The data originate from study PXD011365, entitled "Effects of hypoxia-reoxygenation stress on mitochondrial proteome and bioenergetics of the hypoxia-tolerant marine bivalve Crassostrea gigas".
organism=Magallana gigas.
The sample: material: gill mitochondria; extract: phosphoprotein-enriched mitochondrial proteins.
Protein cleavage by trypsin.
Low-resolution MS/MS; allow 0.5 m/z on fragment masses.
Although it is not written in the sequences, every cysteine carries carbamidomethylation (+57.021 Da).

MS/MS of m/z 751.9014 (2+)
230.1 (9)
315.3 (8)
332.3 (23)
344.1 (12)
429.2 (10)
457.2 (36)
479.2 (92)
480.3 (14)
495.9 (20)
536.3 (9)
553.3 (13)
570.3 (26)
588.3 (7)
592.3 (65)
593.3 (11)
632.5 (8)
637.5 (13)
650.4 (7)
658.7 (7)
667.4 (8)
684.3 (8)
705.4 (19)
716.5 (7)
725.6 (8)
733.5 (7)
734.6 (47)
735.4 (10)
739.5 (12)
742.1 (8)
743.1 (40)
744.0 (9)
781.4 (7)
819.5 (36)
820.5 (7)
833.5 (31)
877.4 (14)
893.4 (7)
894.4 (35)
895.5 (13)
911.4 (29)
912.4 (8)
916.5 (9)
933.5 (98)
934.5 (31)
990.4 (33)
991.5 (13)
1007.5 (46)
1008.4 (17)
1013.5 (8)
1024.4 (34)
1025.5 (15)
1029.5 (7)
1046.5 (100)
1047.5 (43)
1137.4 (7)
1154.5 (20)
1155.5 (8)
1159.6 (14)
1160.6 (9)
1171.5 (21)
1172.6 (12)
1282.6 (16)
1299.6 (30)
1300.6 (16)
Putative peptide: DNNLLNNILFQGK
Confidence: 0.99
PTMs: none
Molecular formula: C66H107N19O21
Calculated mass: 1501.7889 Da
Precursor error: -0.4 ppm
Neutral mass: 1501.788 Da
Interpreted peaks: 230.1: b(2); 315.3: y(3)-NH3; 332.3: y(3); 344.1: b(3); 429.2: a(4); 457.2: b(4); 479.2: y(4); 480.3: y(4) 13C; 553.3: b(5)-NH3; 570.3: b(5); 592.3: y(5); 593.3: y(5) 13C; 637.5: y(11)^2; 684.3: b(6); 705.4: y(6); 743.1: parent-H2O^2; 781.4: b(7)-NH3; 819.5: y(7); 820.5: y(7) 13C; 893.4: b(8)-H2O; 894.4: b(8)-NH3; 895.5: b(8)-NH3 13C; 911.4: b(8); 912.4: b(8) 13C; 916.5: y(8)-NH3; 933.5: y(8); 934.5: y(8) 13C; 1007.5: b(9)-NH3; 1008.4: b(9)-NH3 13C; 1024.4: b(9); 1025.5: b(9) 13C; 1029.5: y(9)-NH3; 1046.5: y(9); 1047.5: y(9) 13C; 1154.5: b(10)-NH3; 1155.5: b(10)-NH3 13C; 1159.6: y(10); 1160.6: y(10) 13C; 1171.5: b(10); 1172.6: b(10) 13C; 1282.6: b(11)-NH3; 1299.6: b(11); 1300.6: b(11) 13C